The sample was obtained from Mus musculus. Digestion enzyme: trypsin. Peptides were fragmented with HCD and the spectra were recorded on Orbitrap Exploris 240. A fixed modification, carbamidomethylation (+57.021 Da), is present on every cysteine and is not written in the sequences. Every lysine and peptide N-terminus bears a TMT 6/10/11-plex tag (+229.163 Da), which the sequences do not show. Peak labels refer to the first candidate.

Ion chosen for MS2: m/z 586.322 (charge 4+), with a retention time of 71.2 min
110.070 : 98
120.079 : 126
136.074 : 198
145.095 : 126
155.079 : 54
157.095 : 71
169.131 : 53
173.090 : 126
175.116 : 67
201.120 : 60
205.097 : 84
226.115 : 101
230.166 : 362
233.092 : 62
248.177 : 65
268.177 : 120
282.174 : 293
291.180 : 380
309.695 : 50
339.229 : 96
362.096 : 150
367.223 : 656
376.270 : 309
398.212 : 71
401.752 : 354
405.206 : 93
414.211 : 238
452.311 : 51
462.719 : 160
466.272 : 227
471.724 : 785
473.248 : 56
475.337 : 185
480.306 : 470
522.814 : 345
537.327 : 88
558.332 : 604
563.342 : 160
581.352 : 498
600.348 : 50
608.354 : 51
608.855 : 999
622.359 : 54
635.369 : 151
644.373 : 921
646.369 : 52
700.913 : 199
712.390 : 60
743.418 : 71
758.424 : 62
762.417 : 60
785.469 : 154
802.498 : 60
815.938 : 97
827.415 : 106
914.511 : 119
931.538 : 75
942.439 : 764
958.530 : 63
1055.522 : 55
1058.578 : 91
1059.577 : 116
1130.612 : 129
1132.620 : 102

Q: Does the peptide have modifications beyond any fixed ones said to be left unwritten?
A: Negative.

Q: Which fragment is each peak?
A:
y1: 376.270
y2: 475.337
y5: 802.498
y5^2: 401.752
y6: 931.538
y6^2: 466.272
y7^2: 522.814
y8^2: 558.332
y9^2: 608.855
y10^2: 644.373
y11^2: 700.913
y12^2: 758.424
y13^2: 815.938
b1: 367.223
b2: 480.306
b3: 581.352
b3^2: 291.180
b4: 712.390
b5: 827.415
b5^2: 414.211
b6: 942.439
b6^2: 471.724
b7: 1055.522
y5-NH3: 785.469
y6-NH3: 914.511
y10-H2O^2: 635.369
b3-H2O: 563.342
b3-H2O^2: 282.174
b5-H2O^2: 405.206
b6-H2O^2: 462.719
a1: 339.229
a2: 452.311
internal-AT-CO: 145.095
internal-AT-H2O: 155.079
internal-AT: 173.090
internal-TM-CO: 205.097
internal-TM: 233.092
internal-MDD: 362.096
imm. H: 110.070
intact tag: 230.166

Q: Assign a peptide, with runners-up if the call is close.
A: HLTMDDLATALEGNRVK (99%)

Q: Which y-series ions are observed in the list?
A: y1, y2, y5, y6, y7, y8, y9, y10, y11, y12 and y13.

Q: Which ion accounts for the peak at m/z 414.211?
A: The ion b5^2 accounts for m/z 414.211: the first 5 residues (HLTMD), charge 2+.

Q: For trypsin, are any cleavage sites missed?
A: The sequence shows 1: after R15.

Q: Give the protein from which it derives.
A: Branched-chain-amino-acid aminotransferase, cytosolic (Bcat1, P24288), residues 310 to 326.